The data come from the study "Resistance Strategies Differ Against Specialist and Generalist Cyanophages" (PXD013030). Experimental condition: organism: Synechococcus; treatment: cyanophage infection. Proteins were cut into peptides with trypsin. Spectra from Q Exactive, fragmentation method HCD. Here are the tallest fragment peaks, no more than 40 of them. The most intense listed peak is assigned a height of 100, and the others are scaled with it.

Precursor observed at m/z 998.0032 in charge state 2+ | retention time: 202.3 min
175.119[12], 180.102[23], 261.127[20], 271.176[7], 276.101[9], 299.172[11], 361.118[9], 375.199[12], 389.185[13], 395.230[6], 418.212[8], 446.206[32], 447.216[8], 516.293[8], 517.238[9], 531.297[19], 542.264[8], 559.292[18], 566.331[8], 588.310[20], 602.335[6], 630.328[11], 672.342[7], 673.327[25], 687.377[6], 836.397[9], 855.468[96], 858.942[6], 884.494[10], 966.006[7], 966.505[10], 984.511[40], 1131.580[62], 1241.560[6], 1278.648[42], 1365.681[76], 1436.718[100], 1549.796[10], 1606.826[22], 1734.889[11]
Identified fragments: 175.119 -> y1+ +R; 375.199 -> y3+ +AE; 588.310 -> y5+ +NV; 687.377 -> y6+ +V; 855.468 -> y8+ +PA; 984.511 -> y9+ +E; 1131.580 -> y10+ +F; 1278.648 -> y11+ +F; 1365.681 -> y12+ +S; 1436.718 -> y13+ +A; 1549.796 -> y14+ +I; 1606.826 -> y15+ +G; 1734.889 -> y16+ +Q; 261.127 -> b2+ +LM[+15.9949]; 389.185 -> b3+ +Q; 446.206 -> b4+ +G; 559.292 -> b5+ +I; 630.328 -> b6+ +A; 966.505 -> y9-H2O+; 858.942 -> y16-H2O++; 542.264 -> b5-NH3+; 566.331 -> b6-CH4SO+; 418.212 -> a4+; 531.297 -> a5+; 602.335 -> a6+; 966.006 -> prec-CH4SO++; 276.101 -> M[+15.9949]Q internal; 299.172 -> QGI internal
First choice: LM[+15.9949]QGIASFFEPAVNVAER
Conf.: high, 99%
Modifications: oxidation on M2
Molecular formula: C89H139N23O27S
Theoretical neutral mass: 1993.9931 Da
Matched intensity: 85%
Cleavages seen: 13 of 17
Observed mass: 1993.992 Da
Stretches of unproven order: L1-M2, P11-A12, N14-V15, A16-E17